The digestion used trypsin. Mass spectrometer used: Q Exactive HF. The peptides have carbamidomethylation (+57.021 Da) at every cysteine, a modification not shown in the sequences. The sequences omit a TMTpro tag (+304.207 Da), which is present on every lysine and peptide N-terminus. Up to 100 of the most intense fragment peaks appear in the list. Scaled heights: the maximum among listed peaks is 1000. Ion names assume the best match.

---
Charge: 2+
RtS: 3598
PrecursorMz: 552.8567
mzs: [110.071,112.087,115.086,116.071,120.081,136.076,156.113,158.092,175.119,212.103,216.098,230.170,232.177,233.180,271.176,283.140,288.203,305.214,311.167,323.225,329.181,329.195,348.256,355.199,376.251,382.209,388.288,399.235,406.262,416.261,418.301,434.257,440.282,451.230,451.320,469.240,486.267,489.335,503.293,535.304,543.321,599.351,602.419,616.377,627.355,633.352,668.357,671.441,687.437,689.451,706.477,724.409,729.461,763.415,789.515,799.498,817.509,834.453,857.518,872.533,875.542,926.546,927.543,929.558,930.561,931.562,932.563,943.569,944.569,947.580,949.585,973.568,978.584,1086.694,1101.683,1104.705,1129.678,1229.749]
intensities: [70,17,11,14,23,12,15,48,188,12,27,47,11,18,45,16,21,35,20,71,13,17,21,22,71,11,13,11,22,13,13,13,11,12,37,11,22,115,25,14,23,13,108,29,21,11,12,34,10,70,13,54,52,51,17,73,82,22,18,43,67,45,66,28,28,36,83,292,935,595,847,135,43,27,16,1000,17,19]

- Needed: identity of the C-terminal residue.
  Residue: arginine (R).

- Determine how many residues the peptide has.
  Residues: 7.

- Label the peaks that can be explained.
  175.119 [y1+ +R] | 288.203 [y2+ +L] | 416.261 [y3+ +Q] | 503.293 [y4+ +S] | 616.377 [y5+ +L] | 729.461 [y6+ +L] | 376.251 [b1+ +A] | 489.335 [b2+ +L] | 602.419 [b3+ +L] | 689.451 [b4+ +S] | 817.509 [b5+ +Q] | 158.092 [y1-NH3+] | 271.176 [y2-NH3+] | 399.235 [y3-NH3+] | 486.267 [y4-NH3+] | 599.351 [y5-NH3+] | 671.441 [b4-H2O+] | 799.498 [b5-H2O+] | 348.256 [a1+] | 789.515 [a5+] | 1104.705 [parent+] | 112.087 [Imm-R-NH3] | 305.214 [tag ion]

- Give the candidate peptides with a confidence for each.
  ALLSQLR (confidence 99%)

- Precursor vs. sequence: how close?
  The calculated value is m/z 552.8566, and the resulting error is +0.1 ppm.